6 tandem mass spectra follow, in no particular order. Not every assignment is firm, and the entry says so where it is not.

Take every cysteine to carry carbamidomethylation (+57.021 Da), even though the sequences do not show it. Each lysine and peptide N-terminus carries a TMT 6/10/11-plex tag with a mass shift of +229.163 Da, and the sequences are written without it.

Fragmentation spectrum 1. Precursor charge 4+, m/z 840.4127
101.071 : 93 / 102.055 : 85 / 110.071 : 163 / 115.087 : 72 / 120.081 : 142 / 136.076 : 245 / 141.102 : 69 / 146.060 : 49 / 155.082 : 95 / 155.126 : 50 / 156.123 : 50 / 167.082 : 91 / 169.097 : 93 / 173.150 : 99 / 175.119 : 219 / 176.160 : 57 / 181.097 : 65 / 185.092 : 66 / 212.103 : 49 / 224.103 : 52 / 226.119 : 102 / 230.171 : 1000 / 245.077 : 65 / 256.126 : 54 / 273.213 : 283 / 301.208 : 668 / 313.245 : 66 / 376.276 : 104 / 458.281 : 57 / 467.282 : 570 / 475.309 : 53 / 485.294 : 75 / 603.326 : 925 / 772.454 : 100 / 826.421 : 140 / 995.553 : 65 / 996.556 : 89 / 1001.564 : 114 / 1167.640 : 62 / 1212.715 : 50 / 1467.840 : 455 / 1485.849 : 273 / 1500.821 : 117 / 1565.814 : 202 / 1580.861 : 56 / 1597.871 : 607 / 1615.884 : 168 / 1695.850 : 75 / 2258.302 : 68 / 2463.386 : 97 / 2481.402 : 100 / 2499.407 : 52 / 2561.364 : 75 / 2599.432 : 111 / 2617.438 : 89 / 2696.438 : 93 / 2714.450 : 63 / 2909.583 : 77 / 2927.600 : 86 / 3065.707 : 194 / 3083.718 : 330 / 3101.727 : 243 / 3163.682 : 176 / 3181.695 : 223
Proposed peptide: APS(ph)PGAYKTAT(ph)PPGYKPGS(ph)PPSFR [0.60]; alternatively APS(ph)PGAYKT(ph)ATPPGYKPGS(ph)PPSFR [0.10]; alternatively APSPGAY(ph)KTAT(ph)PPGYKPGS(ph)PPSFR [0.05]; alternatively something unlisted [0.25]
Fragment annotation (first sequence):
101.071 : 93 ? / 102.055 : 85 ? / 110.071 : 163 ? / 115.087 : 72 ? / 120.081 : 142 imm. F / 136.076 : 245 imm. Y / 141.102 : 69 ? / 146.060 : 49 ? / 155.082 : 95 int PG / 155.126 : 50 ? / 156.123 : 50 ? / 167.082 : 91 int PS-H2O / 169.097 : 93 ? / 173.150 : 99 ? / 175.119 : 219 y1+ / 176.160 : 57 ? / 181.097 : 65 ? / 185.092 : 66 int PS / 212.103 : 49 ? / 224.103 : 52 ? / 226.119 : 102 int PGA / 230.171 : 1000 cleaved tag / 245.077 : 65 ? / 256.126 : 54 ? / 273.213 : 283 a1+ / 301.208 : 668 b1+ / 313.245 : 66 ? / 376.276 : 104 ? / 458.281 : 57 ? / 467.282 : 570 b3-H3PO4+ / 475.309 : 53 ? / 485.294 : 75 ? / 603.326 : 925 y5+ / 772.454 : 100 int PPGYK / 826.421 : 140 y8-H3PO4+ / 995.553 : 65 ? / 996.556 : 89 ? / 1001.564 : 114 ? / 1167.640 : 62 ? / 1212.715 : 50 b8-H3PO4+ / 1467.840 : 455 ? / 1485.849 : 273 ? / 1500.821 : 117 y12-H3PO4+ / 1565.814 : 202 b11-H3PO4+ / 1580.861 : 56 ? / 1597.871 : 607 y13-H3PO4+ / 1615.884 : 168 ? / 1695.850 : 75 y13+ / 2258.302 : 68 ? / 2463.386 : 97 ? / 2481.402 : 100 ? / 2499.407 : 52 ? / 2561.364 : 75 ? / 2599.432 : 111 ? / 2617.438 : 89 ? / 2696.438 : 93 y21-H3PO4+ / 2714.450 : 63 ? / 2909.583 : 77 ? / 2927.600 : 86 ? / 3065.707 : 194 ? / 3083.718 : 330 ? / 3101.727 : 243 ? / 3163.682 : 176 ? / 3181.695 : 223 ?

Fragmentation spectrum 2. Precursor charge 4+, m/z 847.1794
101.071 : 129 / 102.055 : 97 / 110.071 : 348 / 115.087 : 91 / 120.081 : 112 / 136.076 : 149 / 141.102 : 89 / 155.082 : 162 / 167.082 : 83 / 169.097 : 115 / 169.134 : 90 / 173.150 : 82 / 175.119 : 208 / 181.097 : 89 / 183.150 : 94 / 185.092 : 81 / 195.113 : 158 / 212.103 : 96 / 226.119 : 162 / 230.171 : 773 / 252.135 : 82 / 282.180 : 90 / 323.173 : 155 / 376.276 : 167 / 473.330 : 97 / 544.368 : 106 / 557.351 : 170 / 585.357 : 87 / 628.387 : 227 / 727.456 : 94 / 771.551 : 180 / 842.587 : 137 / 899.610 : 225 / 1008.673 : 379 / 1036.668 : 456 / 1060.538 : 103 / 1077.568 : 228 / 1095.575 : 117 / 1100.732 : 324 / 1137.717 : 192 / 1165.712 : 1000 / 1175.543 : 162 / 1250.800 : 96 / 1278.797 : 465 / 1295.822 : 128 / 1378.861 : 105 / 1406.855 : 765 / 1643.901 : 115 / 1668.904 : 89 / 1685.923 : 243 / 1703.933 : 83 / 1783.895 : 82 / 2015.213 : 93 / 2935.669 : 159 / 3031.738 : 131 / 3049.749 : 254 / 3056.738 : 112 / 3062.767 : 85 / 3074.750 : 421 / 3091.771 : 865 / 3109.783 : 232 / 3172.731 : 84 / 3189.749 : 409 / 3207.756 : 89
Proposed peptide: KLAAGHELQPLAIVDQRPS(ph)S(ph)RASS(ph)R [0.30]; alternatively KLAAGHELQPLAIVDQRPSS(ph)RAS(ph)S(ph)R [0.25]; alternatively KLAAGHELQPLAIVDQRPS(ph)SRAS(ph)S(ph)R [0.20]; alternatively KLAAGHELQPLAIVDQRPS(ph)S(ph)RAS(ph)SR [0.15]
Fragment annotation (first sequence):
101.071 : 129 imm. Q / 102.055 : 97 imm. E / 110.071 : 348 imm. H / 115.087 : 91 ? / 120.081 : 112 ? / 136.076 : 149 ? / 141.102 : 89 ? / 155.082 : 162 ? / 167.082 : 83 ? / 169.097 : 115 ? / 169.134 : 90 ? / 173.150 : 82 ? / 175.119 : 208 y1+ / 181.097 : 89 ? / 183.150 : 94 ? / 185.092 : 81 ? / 195.113 : 158 ? / 212.103 : 96 ? / 226.119 : 162 ? / 230.171 : 773 cleaved tag / 252.135 : 82 ? / 282.180 : 90 int PLA / 323.173 : 155 ? / 376.276 : 167 ? / 473.330 : 97 ? / 544.368 : 106 ? / 557.351 : 170 ? / 585.357 : 87 ? / 628.387 : 227 ? / 727.456 : 94 ? / 771.551 : 180 b3+ / 842.587 : 137 b4+ / 899.610 : 225 b5+ / 1008.673 : 379 a6+ / 1036.668 : 456 b6+ / 1060.538 : 103 ? / 1077.568 : 228 ? / 1095.575 : 117 ? / 1100.732 : 324 ? / 1137.717 : 192 a7+ / 1165.712 : 1000 b7+ / 1175.543 : 162 ? / 1250.800 : 96 a8+ / 1278.797 : 465 b8+ / 1295.822 : 128 ? / 1378.861 : 105 a9+ / 1406.855 : 765 b9+ / 1643.901 : 115 ? / 1668.904 : 89 ? / 1685.923 : 243 ? / 1703.933 : 83 ? / 1783.895 : 82 ? / 2015.213 : 93 b15+ / 2935.669 : 159 ? / 3031.738 : 131 ? / 3049.749 : 254 ? / 3056.738 : 112 ? / 3062.767 : 85 ? / 3074.750 : 421 ? / 3091.771 : 865 ? / 3109.783 : 232 ? / 3172.731 : 84 ? / 3189.749 : 409 ? / 3207.756 : 89 ?

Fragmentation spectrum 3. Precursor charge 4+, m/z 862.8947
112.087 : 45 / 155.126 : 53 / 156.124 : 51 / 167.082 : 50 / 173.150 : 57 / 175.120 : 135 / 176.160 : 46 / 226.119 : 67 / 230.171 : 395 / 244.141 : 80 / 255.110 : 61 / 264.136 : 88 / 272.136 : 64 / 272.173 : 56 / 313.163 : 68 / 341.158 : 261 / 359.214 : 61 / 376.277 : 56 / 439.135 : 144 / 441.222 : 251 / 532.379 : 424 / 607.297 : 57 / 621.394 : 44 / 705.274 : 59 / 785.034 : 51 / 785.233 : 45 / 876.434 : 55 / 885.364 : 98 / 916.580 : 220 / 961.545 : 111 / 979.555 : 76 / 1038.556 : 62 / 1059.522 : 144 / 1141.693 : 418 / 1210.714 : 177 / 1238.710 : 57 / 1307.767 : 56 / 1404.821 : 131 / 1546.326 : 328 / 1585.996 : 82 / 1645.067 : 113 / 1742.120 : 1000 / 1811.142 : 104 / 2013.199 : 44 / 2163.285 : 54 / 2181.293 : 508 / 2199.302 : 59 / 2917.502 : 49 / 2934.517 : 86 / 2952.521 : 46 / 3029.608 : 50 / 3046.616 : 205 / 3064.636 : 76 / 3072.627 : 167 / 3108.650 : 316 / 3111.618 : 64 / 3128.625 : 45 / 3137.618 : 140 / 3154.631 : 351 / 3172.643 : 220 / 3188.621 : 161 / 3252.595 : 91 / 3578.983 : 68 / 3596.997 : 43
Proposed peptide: no confident match

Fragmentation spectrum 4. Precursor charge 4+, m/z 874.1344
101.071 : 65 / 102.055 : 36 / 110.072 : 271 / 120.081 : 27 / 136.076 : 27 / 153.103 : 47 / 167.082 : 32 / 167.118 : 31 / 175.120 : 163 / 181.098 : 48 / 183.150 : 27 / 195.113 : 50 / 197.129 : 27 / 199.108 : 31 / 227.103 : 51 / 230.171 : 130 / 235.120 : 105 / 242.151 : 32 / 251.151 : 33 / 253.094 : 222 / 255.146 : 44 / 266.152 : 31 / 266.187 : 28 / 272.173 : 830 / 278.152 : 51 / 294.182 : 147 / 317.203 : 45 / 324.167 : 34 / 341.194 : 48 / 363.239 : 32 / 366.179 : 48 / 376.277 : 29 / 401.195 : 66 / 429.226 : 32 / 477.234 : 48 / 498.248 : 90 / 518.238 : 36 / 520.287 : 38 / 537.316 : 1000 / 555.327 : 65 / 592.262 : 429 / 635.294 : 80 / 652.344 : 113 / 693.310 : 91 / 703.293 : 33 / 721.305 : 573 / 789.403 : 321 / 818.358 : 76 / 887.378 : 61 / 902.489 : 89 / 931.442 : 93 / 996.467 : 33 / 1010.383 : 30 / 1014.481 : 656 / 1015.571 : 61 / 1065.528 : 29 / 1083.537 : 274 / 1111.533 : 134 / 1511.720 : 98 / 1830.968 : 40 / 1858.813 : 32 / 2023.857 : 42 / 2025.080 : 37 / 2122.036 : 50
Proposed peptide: SCDEPLT(ph)PPPHS(ph)PTSM(ox)LQLIHDPVS(ph)PR [0.70]; alternatively SCDEPLT(ph)PPPHSPTS(ph)M(ox)LQLIHDPVS(ph)PR [0.10]; alternatively SCDEPLTPPPHS(ph)PTS(ph)M(ox)LQLIHDPVS(ph)PR [0.05]; alternatively SCDEPLT(ph)PPPHSPT(ph)SM(ox)LQLIHDPVS(ph)PR [0.05]
Fragment annotation (first sequence):
101.071 : 65 imm. Q / 102.055 : 36 imm. E / 110.072 : 271 imm. H / 120.081 : 27 ? / 136.076 : 27 ? / 153.103 : 47 ? / 167.082 : 32 ? / 167.118 : 31 int PP-CO / 175.120 : 163 y1+ / 181.098 : 48 int PT-H2O / 183.150 : 27 ? / 195.113 : 50 int PP / 197.129 : 27 int PV / 199.108 : 31 int PT / 227.103 : 51 int EP / 230.171 : 130 cleaved tag / 235.120 : 105 int PH / 242.151 : 32 int LQ / 251.151 : 33 int IH / 253.094 : 222 int HD / 255.146 : 44 y2-NH3+ / 266.152 : 31 ? / 266.187 : 28 ? / 272.173 : 830 y2+ / 278.152 : 51 ? / 294.182 : 147 ? / 317.203 : 45 b1+ / 324.167 : 34 ? / 341.194 : 48 y3-H3PO4+ / 363.239 : 32 ? / 366.179 : 48 int IHD / 376.277 : 29 ? / 401.195 : 66 ? / 429.226 : 32 int PPPH / 477.234 : 48 b2+ / 498.248 : 90 ? / 518.238 : 36 ? / 520.287 : 38 ? / 537.316 : 1000 y5-H3PO4+ / 555.327 : 65 ? / 592.262 : 429 b3+ / 635.294 : 80 y5+ / 652.344 : 113 y6-H3PO4+ / 693.310 : 91 a4+ / 703.293 : 33 b4-H2O+ / 721.305 : 573 b4+ / 789.403 : 321 y7-H3PO4+ / 818.358 : 76 b5+ / 887.378 : 61 y7+ / 902.489 : 89 y8-H3PO4+ / 931.442 : 93 b6+ / 996.467 : 33 ? / 1010.383 : 30 ? / 1014.481 : 656 b7-H3PO4+ / 1015.571 : 61 y9-H3PO4+ / 1065.528 : 29 ? / 1083.537 : 274 ? / 1111.533 : 134 b8-H3PO4+ / 1511.720 : 98 ? / 1830.968 : 40 ? / 1858.813 : 32 ? / 2023.857 : 42 ? / 2025.080 : 37 ? / 2122.036 : 50 ?

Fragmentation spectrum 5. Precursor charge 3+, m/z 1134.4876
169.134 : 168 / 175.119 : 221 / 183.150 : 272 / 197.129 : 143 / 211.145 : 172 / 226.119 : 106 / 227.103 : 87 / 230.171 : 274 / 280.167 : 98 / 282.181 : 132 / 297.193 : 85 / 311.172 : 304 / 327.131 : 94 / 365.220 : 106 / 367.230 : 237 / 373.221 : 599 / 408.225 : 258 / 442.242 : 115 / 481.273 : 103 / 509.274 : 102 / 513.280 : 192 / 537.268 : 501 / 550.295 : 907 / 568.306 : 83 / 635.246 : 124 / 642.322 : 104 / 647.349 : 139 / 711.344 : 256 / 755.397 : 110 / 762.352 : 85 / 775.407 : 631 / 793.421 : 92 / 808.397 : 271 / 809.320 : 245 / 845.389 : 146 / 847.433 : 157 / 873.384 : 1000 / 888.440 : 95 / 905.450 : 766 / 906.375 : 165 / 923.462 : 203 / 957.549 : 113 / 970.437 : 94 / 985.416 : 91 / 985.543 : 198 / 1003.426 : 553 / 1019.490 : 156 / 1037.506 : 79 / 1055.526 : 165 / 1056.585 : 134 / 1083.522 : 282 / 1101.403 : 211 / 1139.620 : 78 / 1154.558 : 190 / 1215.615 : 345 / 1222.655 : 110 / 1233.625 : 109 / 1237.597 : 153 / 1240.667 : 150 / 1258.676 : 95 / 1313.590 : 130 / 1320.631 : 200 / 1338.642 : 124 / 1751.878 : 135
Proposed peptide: HGGS(ph)PQPLATTPLS(ph)QEPVNPPS(ph)EAS(ph)PTR [0.70]; alternatively HGGS(ph)PQPLATT(ph)PLSQEPVNPPS(ph)EAS(ph)PTR [0.15]; alternatively HGGS(ph)PQPLAT(ph)TPLSQEPVNPPS(ph)EAS(ph)PTR [0.05]
Fragment annotation (first sequence):
169.134 : 168 int PV-CO / 175.119 : 221 y1+ / 183.150 : 272 int PL-CO / 197.129 : 143 int PV / 211.145 : 172 int PL / 226.119 : 106 int PQ / 227.103 : 87 int EP / 230.171 : 274 cleaved tag / 280.167 : 98 ? / 282.181 : 132 int PLA / 297.193 : 85 ? / 311.172 : 304 int PVN / 327.131 : 94 ? / 365.220 : 106 ? / 367.230 : 237 b1+ / 373.221 : 599 y3+ / 408.225 : 258 int PVNP / 442.242 : 115 y4-H3PO4+ / 481.273 : 103 b3+ / 509.274 : 102 ? / 513.280 : 192 y5-H3PO4+ / 537.268 : 501 ? / 550.295 : 907 b4-H3PO4+ / 568.306 : 83 ? / 635.246 : 124 int PLS(ph)QE / 642.322 : 104 y6-H3PO4+ / 647.349 : 139 b5-H3PO4+ / 711.344 : 256 ? / 755.397 : 110 ? / 762.352 : 85 ? / 775.407 : 631 b6-H3PO4+ / 793.421 : 92 ? / 808.397 : 271 ? / 809.320 : 245 y7-H3PO4+ / 845.389 : 146 a6+ / 847.433 : 157 ? / 873.384 : 1000 b6+ / 888.440 : 95 ? / 905.450 : 766 ? / 906.375 : 165 y8-H3PO4+ / 923.462 : 203 ? / 957.549 : 113 ? / 970.437 : 94 b7+ / 985.416 : 91 ? / 985.543 : 198 b8-H3PO4+ / 1003.426 : 553 y9-H3PO4+ / 1019.490 : 156 ? / 1037.506 : 79 ? / 1055.526 : 165 a8+ / 1056.585 : 134 b9-H3PO4+ / 1083.522 : 282 b8+ / 1101.403 : 211 y9+ / 1139.620 : 78 ? / 1154.558 : 190 b9+ / 1215.615 : 345 ? / 1222.655 : 110 ? / 1233.625 : 109 ? / 1237.597 : 153 b10-H2O+ / 1240.667 : 150 ? / 1258.676 : 95 b11-H3PO4+ / 1313.590 : 130 y12-H3PO4+ / 1320.631 : 200 ? / 1338.642 : 124 b11-H2O+ / 1751.878 : 135 ?

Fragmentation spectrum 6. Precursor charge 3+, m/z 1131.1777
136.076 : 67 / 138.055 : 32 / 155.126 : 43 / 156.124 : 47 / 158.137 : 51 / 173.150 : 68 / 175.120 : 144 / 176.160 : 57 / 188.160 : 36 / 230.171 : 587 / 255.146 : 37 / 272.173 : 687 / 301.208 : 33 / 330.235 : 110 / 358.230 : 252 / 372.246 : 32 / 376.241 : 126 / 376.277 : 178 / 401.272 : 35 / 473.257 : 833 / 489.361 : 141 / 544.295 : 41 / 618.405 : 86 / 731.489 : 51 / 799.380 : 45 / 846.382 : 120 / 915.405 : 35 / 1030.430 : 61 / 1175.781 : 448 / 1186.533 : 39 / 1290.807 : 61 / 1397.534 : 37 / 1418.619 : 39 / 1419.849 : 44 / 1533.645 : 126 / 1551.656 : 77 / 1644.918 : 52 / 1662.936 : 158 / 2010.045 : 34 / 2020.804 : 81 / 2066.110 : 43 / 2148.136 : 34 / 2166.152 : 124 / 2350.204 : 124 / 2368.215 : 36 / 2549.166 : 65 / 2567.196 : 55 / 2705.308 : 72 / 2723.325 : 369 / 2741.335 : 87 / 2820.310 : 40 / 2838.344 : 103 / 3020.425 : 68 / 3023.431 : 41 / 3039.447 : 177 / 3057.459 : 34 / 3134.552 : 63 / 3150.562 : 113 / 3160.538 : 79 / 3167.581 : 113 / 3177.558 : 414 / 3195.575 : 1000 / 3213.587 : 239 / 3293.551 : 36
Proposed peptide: QN(deam)GS(ph)NDSDRY(ph)SDNEEDSKIELK [0.90]
PTMs: deamidation on N2, phosphorylation on S4 and phosphorylation on Y10
Elemental formula: C125[13C]12H220N33[15N]3O59P2
Fragment annotation:
136.076 : 67 imm. Y / 138.055 : 32 ? / 155.126 : 43 ? / 156.124 : 47 ? / 158.137 : 51 ? / 173.150 : 68 ? / 175.120 : 144 ? / 176.160 : 57 ? / 188.160 : 36 ? / 230.171 : 587 cleaved tag / 255.146 : 37 ? / 272.173 : 687 ? / 301.208 : 33 ? / 330.235 : 110 a1+ / 358.230 : 252 b1+ / 372.246 : 32 ? / 376.241 : 126 ? / 376.277 : 178 y1+ / 401.272 : 35 ? / 473.257 : 833 b2+ / 489.361 : 141 y2+ / 544.295 : 41 ? / 618.405 : 86 y3+ / 731.489 : 51 y4+ / 799.380 : 45 ? / 846.382 : 120 ? / 915.405 : 35 b7-H3PO4+ / 1030.430 : 61 b8-H3PO4+ / 1175.781 : 448 y6+ / 1186.533 : 39 b9-H3PO4+ / 1290.807 : 61 y7+ / 1397.534 : 37 ? / 1418.619 : 39 ? / 1419.849 : 44 y8+ / 1533.645 : 126 ? / 1551.656 : 77 ? / 1644.918 : 52 y10-H2O+ / 1662.936 : 158 y10+ / 2010.045 : 34 ? / 2020.804 : 81 ? / 2066.110 : 43 ? / 2148.136 : 34 ? / 2166.152 : 124 ? / 2350.204 : 124 ? / 2368.215 : 36 ? / 2549.166 : 65 ? / 2567.196 : 55 ? / 2705.308 : 72 ? / 2723.325 : 369 ? / 2741.335 : 87 ? / 2820.310 : 40 ? / 2838.344 : 103 ? / 3020.425 : 68 ? / 3023.431 : 41 ? / 3039.447 : 177 ? / 3057.459 : 34 ? / 3134.552 : 63 ? / 3150.562 : 113 ? / 3160.538 : 79 ? / 3167.581 : 113 ? / 3177.558 : 414 ? / 3195.575 : 1000 ? / 3213.587 : 239 ? / 3293.551 : 36 ?

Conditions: The sample comes from Homo sapiens. Digestion enzyme: trypsin. The peptides were measured on Q Exactive HF-X. Fragment peaks have been charge-reduced to 1+ wherever their charge could be determined.